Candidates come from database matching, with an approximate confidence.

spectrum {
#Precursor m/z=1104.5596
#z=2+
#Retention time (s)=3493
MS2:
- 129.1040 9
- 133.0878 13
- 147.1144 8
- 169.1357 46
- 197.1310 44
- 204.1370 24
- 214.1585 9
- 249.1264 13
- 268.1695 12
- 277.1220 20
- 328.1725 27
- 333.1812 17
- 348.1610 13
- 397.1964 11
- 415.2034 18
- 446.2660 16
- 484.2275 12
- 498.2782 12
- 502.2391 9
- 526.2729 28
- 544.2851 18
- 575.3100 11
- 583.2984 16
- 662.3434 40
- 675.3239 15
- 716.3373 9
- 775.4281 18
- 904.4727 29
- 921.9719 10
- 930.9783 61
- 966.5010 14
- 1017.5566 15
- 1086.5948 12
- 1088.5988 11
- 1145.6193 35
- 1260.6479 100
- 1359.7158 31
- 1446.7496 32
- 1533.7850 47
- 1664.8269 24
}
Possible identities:
1) EFAPVM[Oxidation]SSVN[Deamidated]GAIEIAELEGK 75%
Observed mass: 2207.105 Da
Matched peaks: {"y1+": 147.1144, "y2+": 204.1370, "y3+": 333.1812, "y4+": 446.2660, "y5+": 575.3100, "y16+": 1664.8269, "y18++": 930.9783, "y19++": 966.5010, "b2+": 277.1220, "b3+": 348.1610, "b5+": 544.2851, "y1-H2O+": 129.1040, "y18-H2O++": 921.9719, "b5-H2O+": 526.2729, "a2+": 249.1264, "internal APV": 268.1695, "internal APVM[Oxidation]": 415.2034}

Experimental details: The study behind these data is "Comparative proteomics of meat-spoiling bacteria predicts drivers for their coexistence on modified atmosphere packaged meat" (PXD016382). The digest was prepared with trypsin. Run on Q Exactive HF-X, fragmented with HCD.